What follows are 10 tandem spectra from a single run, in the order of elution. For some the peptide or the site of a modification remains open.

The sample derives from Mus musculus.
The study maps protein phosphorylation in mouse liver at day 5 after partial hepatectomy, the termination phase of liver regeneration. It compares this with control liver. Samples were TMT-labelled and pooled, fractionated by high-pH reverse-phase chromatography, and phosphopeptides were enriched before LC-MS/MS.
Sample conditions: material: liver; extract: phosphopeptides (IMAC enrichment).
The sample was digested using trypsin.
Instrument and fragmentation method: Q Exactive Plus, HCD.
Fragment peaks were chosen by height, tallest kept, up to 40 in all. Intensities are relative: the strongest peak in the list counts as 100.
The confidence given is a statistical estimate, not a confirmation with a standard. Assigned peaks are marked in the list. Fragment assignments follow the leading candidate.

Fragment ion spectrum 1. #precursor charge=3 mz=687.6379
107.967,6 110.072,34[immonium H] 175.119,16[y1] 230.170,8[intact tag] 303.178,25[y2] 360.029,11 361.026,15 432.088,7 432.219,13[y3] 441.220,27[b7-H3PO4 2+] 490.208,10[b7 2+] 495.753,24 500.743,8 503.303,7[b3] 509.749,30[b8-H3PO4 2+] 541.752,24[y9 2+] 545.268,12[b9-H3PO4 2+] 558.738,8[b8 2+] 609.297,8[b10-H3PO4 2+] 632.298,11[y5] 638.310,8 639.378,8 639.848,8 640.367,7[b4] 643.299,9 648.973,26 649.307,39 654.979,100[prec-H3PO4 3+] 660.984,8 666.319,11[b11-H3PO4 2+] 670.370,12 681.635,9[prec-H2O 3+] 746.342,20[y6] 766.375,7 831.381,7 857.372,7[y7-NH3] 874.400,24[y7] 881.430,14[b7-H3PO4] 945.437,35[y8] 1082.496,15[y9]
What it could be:
1. [+229.1629]-SVSHGS[+79.9663]N[+0.9840]HAQNAEEQR, probability 0.90
PTMs: a TMT 6/10/11-plex tag on the N-terminus, phosphorylation on S6 and deamidation on N7
Calculated monoisotopic mass: 2059.8912 Da
Mass error: +0.3 ppm
Matched intensity: 70%
Stretches of unproven order: S1-S3, G5-N7, A12-E13

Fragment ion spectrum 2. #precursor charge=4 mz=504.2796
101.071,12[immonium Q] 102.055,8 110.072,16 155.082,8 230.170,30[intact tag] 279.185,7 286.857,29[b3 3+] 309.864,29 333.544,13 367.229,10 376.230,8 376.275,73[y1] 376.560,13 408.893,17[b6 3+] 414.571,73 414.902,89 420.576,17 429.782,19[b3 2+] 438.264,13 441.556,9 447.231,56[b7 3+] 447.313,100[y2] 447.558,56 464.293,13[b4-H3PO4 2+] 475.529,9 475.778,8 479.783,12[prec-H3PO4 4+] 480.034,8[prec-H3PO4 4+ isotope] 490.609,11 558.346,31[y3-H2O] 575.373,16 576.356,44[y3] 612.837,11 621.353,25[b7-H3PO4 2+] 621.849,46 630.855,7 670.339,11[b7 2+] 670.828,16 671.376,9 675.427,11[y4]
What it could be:
1. [+229.1629]-RK[+229.1629]DS[+79.9663]AQDVQ[+0.9840]AK[+229.1629], probability 0.45
2. [+229.1629]-RK[+229.1629]DS[+79.9663]AQDVQAK[+229.1629] with an M+1 precursor, probability 0.30
3. [+229.1629]-RK[+229.1629]DS[+79.9663]AQ[+0.9840]DVQAK[+229.1629], probability 0.15
Either deamidation, or the instrument picked a heavier isotope.

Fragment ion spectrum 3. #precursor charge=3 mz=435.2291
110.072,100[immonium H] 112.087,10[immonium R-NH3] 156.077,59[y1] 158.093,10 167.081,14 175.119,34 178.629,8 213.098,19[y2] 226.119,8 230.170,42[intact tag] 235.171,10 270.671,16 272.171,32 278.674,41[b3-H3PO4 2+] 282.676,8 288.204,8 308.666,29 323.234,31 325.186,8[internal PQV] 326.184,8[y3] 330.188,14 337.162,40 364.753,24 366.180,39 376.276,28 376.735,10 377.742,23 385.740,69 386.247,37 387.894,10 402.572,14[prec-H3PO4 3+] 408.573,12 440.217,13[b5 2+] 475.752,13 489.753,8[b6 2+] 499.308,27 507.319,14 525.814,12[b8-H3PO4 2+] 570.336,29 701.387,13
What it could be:
1. [+229.1629]-RTS[+79.9663]PQVLGH, probability 0.90
2. [+229.1629]-RT[+79.9663]SPQVLGH, probability 0.05
Too few site-determining ions to place the modification firmly.
PTMs: a TMT 6/10/11-plex tag on the N-terminus and phosphorylation on S3
Calculated monoisotopic mass: 1302.6648 Da
Mass error: +0.5 ppm
Matched intensity: 35%
Stretches of unproven order: R1-Q5

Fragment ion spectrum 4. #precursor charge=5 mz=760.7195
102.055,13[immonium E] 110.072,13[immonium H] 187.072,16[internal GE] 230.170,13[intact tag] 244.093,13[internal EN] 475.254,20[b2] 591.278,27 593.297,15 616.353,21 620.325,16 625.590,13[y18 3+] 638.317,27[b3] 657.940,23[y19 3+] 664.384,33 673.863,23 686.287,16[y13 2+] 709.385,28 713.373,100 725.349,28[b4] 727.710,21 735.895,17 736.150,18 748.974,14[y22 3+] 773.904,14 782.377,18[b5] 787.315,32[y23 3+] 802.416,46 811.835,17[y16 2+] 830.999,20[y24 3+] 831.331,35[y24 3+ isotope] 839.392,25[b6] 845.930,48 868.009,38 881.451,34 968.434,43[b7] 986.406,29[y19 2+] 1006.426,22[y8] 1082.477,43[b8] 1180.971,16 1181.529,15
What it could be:
1. [+229.1629]-NMYSGGENVQMN[+0.9840]GDTPHDGGHGGGGHGDC[+57.0215]EELQR, probability 0.65
2. [+229.1629]-NMYSGGENVQMNGDTPHDGGHGGGGHGDC[+57.0215]EELQR with an M+1 precursor, probability 0.20
3. something else, probability 0.15
Either deamidation, or the instrument picked a heavier isotope.

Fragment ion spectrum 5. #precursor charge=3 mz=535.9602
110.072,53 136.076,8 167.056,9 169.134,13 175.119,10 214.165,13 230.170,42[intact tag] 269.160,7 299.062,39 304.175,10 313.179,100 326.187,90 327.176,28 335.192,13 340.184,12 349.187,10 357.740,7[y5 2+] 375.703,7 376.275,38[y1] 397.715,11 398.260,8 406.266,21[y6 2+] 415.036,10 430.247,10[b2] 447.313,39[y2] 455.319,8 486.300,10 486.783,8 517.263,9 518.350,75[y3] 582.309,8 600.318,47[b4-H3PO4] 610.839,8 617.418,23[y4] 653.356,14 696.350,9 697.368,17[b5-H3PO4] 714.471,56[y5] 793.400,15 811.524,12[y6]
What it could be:
1. [+229.1629]-AETS[+79.9663]PPPVAAK[+229.1629], probability 0.80
2. [+229.1629]-AET[+79.9663]SPPPVAAK[+229.1629], probability 0.20
Too few site-determining ions to place the modification firmly.

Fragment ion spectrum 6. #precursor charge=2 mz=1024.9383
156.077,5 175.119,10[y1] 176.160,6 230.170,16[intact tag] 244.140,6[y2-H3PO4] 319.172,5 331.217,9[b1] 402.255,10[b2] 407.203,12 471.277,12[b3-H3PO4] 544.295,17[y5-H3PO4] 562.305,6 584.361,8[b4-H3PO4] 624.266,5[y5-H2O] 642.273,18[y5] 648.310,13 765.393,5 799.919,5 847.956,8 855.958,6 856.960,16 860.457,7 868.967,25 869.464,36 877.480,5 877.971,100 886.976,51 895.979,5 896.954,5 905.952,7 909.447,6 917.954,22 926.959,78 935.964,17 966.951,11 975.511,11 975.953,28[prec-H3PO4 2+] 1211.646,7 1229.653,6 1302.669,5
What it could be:
1. [+229.1629]-TAS[+79.9663]LTS[+79.9663]AASIDGSRS[+79.9663]R, probability 0.30
2. [+229.1629]-TAS[+79.9663]LTSAAS[+79.9663]IDGSRS[+79.9663]R, probability 0.25
3. [+229.1629]-TAS[+79.9663]LT[+79.9663]SAASIDGSRS[+79.9663]R, probability 0.15
4. something else, probability 0.30
Too few site-determining ions to place the modification firmly.

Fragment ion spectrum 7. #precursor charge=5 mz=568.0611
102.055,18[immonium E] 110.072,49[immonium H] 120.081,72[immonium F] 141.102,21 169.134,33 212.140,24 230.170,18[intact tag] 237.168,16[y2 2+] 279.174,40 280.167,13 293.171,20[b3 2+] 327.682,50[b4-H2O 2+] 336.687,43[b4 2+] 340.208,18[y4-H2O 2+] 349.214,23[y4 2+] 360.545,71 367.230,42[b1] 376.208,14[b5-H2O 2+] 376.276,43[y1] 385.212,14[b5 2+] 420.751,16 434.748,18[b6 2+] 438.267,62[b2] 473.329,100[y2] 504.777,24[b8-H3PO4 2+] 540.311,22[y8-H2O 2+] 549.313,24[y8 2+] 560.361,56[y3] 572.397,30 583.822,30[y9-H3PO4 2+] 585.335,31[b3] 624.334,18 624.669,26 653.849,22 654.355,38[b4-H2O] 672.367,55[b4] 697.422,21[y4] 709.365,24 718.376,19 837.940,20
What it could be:
1. [+229.1629]-HAFSPVAS[+79.9663]VES[+79.9663]AS[+79.9663]GETLHSPK[+229.1629], probability 0.70
2. [+229.1629]-HAFSPVAS[+79.9663]VES[+79.9663]ASGET[+79.9663]LHSPK[+229.1629], probability 0.25
Too few site-determining ions to place the modification firmly.

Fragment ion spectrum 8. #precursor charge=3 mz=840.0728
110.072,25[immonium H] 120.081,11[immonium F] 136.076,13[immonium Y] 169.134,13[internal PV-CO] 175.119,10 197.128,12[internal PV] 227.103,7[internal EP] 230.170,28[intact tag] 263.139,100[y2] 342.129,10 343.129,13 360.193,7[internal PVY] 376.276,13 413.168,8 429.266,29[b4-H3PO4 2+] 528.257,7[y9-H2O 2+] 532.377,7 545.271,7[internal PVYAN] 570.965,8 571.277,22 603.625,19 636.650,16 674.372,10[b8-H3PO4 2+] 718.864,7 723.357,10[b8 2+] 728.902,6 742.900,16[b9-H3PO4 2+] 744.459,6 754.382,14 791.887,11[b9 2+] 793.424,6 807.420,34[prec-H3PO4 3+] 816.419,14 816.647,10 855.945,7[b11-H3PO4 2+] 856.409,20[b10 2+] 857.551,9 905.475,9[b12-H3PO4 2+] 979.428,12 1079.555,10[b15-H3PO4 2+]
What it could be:
1. [+229.1629]-NSK[+229.1629]S[+79.9663]PTEYHEPVYANPF, probability 0.75
2. [+229.1629]-NS[+79.9663]K[+229.1629]SPTEYHEPVYANPF, probability 0.10
Too few site-determining ions to place the modification firmly.

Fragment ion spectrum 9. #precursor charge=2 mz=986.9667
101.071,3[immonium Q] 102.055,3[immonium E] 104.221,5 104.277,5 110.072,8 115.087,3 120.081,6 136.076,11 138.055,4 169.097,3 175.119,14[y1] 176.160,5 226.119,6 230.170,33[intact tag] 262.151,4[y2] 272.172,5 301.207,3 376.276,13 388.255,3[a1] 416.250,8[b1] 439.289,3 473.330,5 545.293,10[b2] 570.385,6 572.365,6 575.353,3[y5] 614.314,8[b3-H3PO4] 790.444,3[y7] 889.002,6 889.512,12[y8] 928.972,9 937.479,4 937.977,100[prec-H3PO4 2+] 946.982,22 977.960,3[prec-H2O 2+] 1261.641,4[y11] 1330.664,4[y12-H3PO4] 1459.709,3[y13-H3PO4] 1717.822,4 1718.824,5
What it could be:
1. [+229.1629]-WES[+79.9663]Q[+0.9840]QDVSQTLVSR, probability 0.50
2. [+229.1629]-WES[+79.9663]QQ[+0.9840]DVSQTLVSR, probability 0.40

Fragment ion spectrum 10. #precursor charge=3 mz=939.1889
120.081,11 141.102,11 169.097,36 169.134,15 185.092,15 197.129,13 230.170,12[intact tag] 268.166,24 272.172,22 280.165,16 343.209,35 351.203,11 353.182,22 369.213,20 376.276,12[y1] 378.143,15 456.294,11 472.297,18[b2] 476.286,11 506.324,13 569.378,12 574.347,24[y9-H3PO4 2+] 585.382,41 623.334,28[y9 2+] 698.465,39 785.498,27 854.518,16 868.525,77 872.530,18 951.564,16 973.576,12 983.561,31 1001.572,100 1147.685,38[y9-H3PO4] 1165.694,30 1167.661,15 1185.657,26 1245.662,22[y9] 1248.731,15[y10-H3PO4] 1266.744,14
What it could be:
1. [+229.1629]-ELRAEAAAVAGLSTPGS[+79.9663]LHRAAK[+229.1629] with an M+1 precursor, probability 0.55
2. something else, probability 0.45